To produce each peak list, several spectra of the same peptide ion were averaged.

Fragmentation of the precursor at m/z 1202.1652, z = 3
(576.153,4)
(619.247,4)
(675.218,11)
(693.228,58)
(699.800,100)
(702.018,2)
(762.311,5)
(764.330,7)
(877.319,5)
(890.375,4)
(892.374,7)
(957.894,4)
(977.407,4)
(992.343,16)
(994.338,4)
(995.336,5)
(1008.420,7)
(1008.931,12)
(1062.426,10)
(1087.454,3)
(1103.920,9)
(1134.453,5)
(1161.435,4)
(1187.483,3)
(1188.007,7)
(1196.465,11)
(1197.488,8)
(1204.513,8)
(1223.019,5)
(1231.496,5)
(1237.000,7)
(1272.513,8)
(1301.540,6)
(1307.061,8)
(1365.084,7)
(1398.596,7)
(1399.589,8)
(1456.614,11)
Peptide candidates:
1. M[+15.9949]DTDDVPSDPAAGSDVTMQEQPPAAGN[+0.9840]GAQDNEEK (90%)
Mods: oxidation on M1 and deamidation on N27
Molecular formula: C143H222N40O65S2
Calculated mass: 3603.4737 Da
Cleavages seen: 14 of 34
Residues whose order the peaks leave open: M1-V6, P7-S8, P10-A11, G13-V16, Q19-Q21, G26-N27, G28-A29, Q30-K35
Ion assignments:
m/z 699.80: y14^2
m/z 693.23: b6
m/z 992.34: b9
m/z 1008.93: y19^2+i
m/z 1196.47: parent-17^3
m/z 675.22: b6-18
m/z 1456.61: y29^2
m/z 1062.43: y10
m/z 1399.59: y28-17^2
m/z 1307.06: y26^2
m/z 1204.51: y12
m/z 1008.42: y19^2
m/z 892.37: y17^2
m/z 1398.60: y14
m/z 1301.54: y13
m/z 1231.50: b12
m/z 1223.02: y24^2
m/z 762.31: y6
m/z 877.32: b8
m/z 957.89: y18^2
m/z 576.15: b5-18
m/z 890.38: y8
m/z 1187.48: y23^2

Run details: Taxon: Zea mays. Ions fragmented via CID.